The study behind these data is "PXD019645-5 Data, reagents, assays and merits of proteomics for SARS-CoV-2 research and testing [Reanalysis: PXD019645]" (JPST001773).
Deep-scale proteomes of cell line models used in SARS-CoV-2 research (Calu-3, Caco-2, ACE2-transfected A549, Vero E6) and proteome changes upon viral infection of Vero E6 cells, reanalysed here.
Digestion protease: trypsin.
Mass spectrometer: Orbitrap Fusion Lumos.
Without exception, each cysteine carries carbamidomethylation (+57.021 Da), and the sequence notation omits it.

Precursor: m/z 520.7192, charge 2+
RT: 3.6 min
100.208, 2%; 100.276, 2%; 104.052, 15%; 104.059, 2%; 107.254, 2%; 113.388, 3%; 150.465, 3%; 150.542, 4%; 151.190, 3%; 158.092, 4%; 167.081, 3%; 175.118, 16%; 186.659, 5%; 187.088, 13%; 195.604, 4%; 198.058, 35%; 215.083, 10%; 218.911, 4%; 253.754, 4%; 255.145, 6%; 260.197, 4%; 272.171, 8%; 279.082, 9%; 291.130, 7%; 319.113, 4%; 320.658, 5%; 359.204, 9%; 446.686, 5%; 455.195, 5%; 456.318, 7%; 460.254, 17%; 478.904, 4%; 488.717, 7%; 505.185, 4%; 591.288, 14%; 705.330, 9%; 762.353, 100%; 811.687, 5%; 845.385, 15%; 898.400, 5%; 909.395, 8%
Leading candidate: MM[+15.9949]GNMTSPR
Reliability: 0.95
Other possibilities: n/a
Elemental formula: C39H69N13O14S3; Calculated mass: 1039.4249 Da; Precursor mass error: -1.0 ppm; Share of listed intensity explained: 66%; Bond coverage: 8 of 8; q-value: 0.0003; Observed mass: 1039.424 Da; Residues whose order the peaks leave open: none
Peak identities: y7+ 762.353, y4+ 460.254, y1+ 175.118, Imm-M 104.052, y8-CH4SO+ 845.385, y5+ 591.288, b2-CH4SO+ 215.083, y3+ 359.204, y6+ 705.330, b2+ 279.082, y8+ 909.395, y2+ 272.171, parent-CH4SO++ 488.717, y2-NH3+ 255.145, y8-NH3++ 446.686, y8++ 455.195, y1-NH3+ 158.092